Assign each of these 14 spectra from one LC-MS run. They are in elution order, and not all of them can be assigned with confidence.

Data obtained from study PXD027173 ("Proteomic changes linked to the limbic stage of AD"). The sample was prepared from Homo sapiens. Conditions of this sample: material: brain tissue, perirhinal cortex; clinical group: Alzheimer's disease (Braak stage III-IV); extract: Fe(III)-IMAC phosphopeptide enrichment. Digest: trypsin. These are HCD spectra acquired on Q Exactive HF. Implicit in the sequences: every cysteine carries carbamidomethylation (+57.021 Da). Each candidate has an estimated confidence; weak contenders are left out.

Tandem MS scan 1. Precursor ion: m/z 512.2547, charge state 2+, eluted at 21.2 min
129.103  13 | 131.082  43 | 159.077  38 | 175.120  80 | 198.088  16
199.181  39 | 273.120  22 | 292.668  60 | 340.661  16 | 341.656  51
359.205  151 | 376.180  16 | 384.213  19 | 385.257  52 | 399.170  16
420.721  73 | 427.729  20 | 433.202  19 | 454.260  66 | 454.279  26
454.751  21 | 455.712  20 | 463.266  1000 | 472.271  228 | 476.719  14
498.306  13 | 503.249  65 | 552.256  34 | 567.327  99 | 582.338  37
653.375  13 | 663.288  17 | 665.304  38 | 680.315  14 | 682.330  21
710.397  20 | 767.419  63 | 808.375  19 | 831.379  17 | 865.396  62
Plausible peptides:
  LLDRS[+79.9663]PSR (prob. 0.95)
Modifications: phosphorylation on S5
Elemental formula: C39H71N14O16P
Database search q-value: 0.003
Order not shown by the fragments: P6-S7
Assignments: y1 = 175.120, a2 = 199.181, y5-H3PO4 2+ = 292.668, y5 2+ = 341.656, y3 = 359.205, y6 2+ = 399.170, y7 2+ = 455.712, p-H3PO4 2+ = 463.266, b4 = 498.306, p-H2O 2+ = 503.249, b5-H3PO4 = 567.327, b5 = 665.304, b7-H2O = 831.379

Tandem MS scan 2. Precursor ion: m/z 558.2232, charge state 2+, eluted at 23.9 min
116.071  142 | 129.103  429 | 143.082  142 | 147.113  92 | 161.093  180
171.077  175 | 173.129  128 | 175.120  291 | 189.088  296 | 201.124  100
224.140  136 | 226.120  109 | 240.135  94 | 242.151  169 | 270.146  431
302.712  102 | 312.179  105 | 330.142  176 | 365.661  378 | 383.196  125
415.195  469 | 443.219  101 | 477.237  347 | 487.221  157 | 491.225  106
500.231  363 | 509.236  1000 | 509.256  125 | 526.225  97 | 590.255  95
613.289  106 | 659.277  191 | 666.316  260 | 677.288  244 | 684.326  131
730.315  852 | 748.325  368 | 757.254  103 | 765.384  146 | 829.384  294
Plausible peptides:
  STVAS[+79.9663]M[+15.9949]MHR (prob. 0.90)
  STVAS[+79.9663]MM[+15.9949]HR (prob. 0.10)
Modifications: phosphorylation on S5 and oxidation on M6
Elemental formula: C40H71N14O17PS2
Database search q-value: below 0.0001
Order not shown by the fragments: S1-T2, V3-A4
Assignments under the best match: a2 = 161.093, b2-H2O = 171.077, int(TV-CO) = 173.129, y1 = 175.120, b2 = 189.088, int(TV) = 201.124, b3-H2O = 270.146, y2 = 312.179, y5-H3PO4 2+ = 330.142, y6-H3PO4 2+ = 365.661, y7-H3PO4 2+ = 415.195, y3 = 443.219, p-H3PO4 2+ = 509.236, p-CH4SO 2+ = 526.225, y4 = 590.255, y5-H3PO4 = 659.277, y6-H3PO4 = 730.315, y5 = 757.254, y7-H3PO4 = 829.384

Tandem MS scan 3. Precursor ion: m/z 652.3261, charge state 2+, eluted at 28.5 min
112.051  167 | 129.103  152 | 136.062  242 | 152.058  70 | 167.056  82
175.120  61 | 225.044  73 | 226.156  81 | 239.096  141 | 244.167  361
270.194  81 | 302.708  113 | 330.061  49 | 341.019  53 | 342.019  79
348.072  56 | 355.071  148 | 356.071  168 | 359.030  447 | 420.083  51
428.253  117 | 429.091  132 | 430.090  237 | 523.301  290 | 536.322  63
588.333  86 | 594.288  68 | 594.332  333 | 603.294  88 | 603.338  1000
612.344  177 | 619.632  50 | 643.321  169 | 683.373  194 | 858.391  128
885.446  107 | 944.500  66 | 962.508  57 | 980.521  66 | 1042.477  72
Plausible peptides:
  RLPSS[+79.9663]PASPSPK (prob. 0.70)
  RLPS[+79.9663]SPASPSPK (prob. 0.20)
Assignments under the best match: y1-H2O = 129.103, y2-H2O = 226.156, y2 = 244.167, b2 = 270.194, y4 = 428.253, b5-H3PO4 = 523.301, p-H3PO4 2+ = 603.338, p-H2O 2+ = 643.321, y7 = 683.373, b8-H2O = 858.391, b10-H3PO4 = 962.508, b10-H2O = 1042.477

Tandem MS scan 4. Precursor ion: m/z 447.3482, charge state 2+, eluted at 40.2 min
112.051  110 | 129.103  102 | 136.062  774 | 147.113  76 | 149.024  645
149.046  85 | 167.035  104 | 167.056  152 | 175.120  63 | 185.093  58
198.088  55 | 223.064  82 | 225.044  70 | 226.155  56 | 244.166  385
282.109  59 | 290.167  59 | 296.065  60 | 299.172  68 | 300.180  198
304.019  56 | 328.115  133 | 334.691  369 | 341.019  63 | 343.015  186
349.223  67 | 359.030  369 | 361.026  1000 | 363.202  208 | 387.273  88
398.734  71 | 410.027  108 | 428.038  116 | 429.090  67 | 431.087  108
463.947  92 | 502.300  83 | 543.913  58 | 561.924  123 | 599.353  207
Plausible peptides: no reliable match

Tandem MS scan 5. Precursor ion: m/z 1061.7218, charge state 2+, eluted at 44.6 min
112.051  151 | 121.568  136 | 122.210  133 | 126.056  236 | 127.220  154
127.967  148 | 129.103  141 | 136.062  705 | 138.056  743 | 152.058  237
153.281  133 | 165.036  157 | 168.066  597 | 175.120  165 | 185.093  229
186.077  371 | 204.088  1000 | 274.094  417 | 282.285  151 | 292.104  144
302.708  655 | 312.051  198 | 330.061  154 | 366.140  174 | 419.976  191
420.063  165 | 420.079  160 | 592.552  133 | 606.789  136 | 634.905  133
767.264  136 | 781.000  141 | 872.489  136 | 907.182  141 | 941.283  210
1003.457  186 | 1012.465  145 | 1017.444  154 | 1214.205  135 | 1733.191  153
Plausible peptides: unidentified

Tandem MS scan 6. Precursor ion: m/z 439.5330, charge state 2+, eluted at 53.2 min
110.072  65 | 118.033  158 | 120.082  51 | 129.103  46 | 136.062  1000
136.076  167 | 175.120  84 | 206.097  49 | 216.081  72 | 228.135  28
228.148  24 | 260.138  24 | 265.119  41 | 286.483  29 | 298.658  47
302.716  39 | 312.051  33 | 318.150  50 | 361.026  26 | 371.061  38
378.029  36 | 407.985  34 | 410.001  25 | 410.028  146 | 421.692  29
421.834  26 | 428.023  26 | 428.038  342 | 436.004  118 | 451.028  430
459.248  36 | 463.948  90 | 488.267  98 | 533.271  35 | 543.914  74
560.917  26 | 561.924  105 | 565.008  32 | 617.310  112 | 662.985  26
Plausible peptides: no reliable match

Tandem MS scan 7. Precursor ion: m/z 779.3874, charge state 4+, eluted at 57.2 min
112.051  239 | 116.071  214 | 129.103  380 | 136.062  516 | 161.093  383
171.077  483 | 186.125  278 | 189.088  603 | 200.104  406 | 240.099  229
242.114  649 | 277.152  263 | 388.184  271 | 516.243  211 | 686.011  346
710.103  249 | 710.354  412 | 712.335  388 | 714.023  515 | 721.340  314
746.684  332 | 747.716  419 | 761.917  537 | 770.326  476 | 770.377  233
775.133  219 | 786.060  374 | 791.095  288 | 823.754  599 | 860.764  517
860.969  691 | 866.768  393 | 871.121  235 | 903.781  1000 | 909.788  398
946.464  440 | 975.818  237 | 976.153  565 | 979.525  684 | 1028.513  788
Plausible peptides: no reliable match

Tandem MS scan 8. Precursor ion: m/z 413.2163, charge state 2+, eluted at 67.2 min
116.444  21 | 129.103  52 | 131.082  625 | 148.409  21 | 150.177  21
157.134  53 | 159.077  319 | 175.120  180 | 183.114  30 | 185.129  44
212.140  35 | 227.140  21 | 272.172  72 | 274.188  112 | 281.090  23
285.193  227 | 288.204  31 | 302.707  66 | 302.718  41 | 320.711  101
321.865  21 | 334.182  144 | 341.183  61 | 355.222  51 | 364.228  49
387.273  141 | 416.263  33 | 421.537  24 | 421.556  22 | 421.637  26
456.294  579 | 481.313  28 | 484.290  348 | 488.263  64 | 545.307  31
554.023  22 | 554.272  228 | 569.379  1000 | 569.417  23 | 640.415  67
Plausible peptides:
  SALS[+79.9663]IVR (prob. 0.95)
Modifications: phosphorylation on S4
Elemental formula: C32H61N10O13P
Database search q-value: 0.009
Order not shown by the fragments: S1-A2
Assignments: a2 = 131.082, int(AL-CO) = 157.134, b2 = 159.077, y1 = 175.120, int(AL) = 185.129, y2 = 274.188, int(LS[+79.9663]) = 281.090, y5-H3PO4 2+ = 285.193, y6-H3PO4 2+ = 320.711, y5 2+ = 334.182, b4-H3PO4 = 341.183, p-H3PO4 2+ = 364.228, y3 = 387.273, y4-H3PO4 = 456.294, y4 = 554.272, y5-H3PO4 = 569.379, y6-H3PO4 = 640.415

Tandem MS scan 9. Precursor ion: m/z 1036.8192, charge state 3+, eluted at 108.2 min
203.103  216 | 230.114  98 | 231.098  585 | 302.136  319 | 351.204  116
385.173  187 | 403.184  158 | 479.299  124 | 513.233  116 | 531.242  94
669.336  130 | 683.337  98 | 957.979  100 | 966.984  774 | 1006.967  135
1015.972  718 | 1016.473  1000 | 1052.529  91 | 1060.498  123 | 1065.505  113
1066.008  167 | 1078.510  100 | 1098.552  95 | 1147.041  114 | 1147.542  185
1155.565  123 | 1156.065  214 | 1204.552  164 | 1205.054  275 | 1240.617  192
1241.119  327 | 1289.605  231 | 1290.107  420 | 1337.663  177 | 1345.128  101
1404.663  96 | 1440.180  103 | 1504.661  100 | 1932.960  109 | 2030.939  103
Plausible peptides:
  TEATQGLDYVPSAGTIS[+79.9663]PTSSLEEDKGFK (prob. 0.95)
Modifications: phosphorylation on S17
Elemental formula: C131H207N32O53P
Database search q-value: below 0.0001
Order not shown by the fragments: T1-E2, G6-L7, P11-I16, T19-S20, S21-D25, G27-K29
Assignments: a2 = 203.103, int(TQ) = 230.114, b2 = 231.098, b3 = 302.136, y3 = 351.204, b4-H2O = 385.173, b4 = 403.184, y4 = 479.299, b5-H2O = 513.233, b5 = 531.242, y12 2+ = 669.336, b7-H2O = 683.337, y19-H3PO4 2+ = 966.984, y19-H2O 2+ = 1006.967, y19 2+ = 1015.972, y19 2+ M+1 = 1016.473, y9 = 1052.529, b10-H2O = 1060.498, y20 2+ = 1065.505, y20 2+ M+1 = 1066.008, b10 = 1078.510, y21 2+ = 1147.041, y21 2+ M+1 = 1147.542, y22-H3PO4 2+ = 1155.565, y22-H3PO4 2+ M+1 = 1156.065, y22 2+ = 1204.552, y22 2+ M+1 = 1205.054, y11 = 1240.617, y24 2+ = 1289.605, y24 2+ M+1 = 1290.107, y12 = 1337.663, y25-NH3 2+ = 1345.128, y13 = 1504.661, y19-H3PO4 = 1932.960, y19 = 2030.939

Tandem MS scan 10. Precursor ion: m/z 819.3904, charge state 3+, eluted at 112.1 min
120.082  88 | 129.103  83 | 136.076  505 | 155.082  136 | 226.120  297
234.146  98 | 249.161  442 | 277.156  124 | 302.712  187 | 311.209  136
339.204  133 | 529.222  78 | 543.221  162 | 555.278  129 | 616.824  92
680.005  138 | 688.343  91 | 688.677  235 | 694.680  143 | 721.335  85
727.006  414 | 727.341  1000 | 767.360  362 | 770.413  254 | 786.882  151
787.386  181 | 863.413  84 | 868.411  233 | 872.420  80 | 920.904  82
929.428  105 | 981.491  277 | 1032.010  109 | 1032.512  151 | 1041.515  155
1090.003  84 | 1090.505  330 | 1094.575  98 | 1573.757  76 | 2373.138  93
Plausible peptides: unknown

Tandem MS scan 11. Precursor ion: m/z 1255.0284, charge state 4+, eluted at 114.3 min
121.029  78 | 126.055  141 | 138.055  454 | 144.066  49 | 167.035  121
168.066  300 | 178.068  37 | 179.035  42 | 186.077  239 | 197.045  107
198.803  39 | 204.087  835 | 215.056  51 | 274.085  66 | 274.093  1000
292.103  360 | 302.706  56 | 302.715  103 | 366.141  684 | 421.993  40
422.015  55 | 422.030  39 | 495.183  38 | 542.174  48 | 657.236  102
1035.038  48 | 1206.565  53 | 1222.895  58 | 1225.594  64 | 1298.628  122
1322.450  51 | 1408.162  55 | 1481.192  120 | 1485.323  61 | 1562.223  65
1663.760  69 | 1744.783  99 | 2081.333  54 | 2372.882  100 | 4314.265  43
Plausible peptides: unknown

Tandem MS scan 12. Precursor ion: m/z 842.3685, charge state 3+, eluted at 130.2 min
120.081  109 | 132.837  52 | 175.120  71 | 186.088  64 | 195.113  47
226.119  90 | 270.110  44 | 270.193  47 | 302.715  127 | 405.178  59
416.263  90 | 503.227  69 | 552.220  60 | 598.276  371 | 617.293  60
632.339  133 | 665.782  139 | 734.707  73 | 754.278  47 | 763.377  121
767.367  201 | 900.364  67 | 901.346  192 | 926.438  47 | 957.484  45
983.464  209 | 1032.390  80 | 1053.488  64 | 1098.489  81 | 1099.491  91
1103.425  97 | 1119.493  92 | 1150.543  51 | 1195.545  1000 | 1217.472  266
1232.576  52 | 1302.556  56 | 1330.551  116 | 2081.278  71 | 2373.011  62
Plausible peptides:
  AGVVAEY[+79.9663]PAEKLAFS[+79.9663]AVCPDDR (prob. 0.45)
  anything else (prob. 0.55)
Assignments: F immonium = 120.081, y1 = 175.120, y3 = 405.178, b11 2+ = 598.276, y11 2+ = 665.782, y10-H3PO4 = 1119.493, b11 = 1195.545, y10 = 1217.472, y11-H3PO4 = 1232.576, y11 = 1330.551

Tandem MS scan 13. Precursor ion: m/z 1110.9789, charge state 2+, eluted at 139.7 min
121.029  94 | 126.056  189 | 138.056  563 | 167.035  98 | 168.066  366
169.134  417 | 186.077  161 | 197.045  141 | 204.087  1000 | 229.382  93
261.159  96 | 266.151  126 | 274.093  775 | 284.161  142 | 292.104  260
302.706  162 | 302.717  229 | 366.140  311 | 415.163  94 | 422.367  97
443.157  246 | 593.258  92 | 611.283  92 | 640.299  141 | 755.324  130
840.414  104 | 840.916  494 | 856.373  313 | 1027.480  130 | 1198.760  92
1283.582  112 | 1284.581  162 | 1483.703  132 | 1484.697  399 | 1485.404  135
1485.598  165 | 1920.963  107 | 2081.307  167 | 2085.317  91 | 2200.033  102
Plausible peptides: unknown

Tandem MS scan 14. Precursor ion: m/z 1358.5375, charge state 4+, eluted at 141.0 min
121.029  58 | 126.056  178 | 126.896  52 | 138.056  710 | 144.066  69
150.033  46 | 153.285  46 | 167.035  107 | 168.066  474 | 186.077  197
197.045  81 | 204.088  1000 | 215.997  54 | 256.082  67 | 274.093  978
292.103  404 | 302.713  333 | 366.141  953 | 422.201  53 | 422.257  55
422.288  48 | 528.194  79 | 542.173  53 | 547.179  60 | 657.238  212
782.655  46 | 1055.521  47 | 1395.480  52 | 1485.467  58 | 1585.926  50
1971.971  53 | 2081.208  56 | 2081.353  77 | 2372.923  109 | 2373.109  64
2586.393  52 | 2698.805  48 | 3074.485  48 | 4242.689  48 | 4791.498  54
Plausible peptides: unknown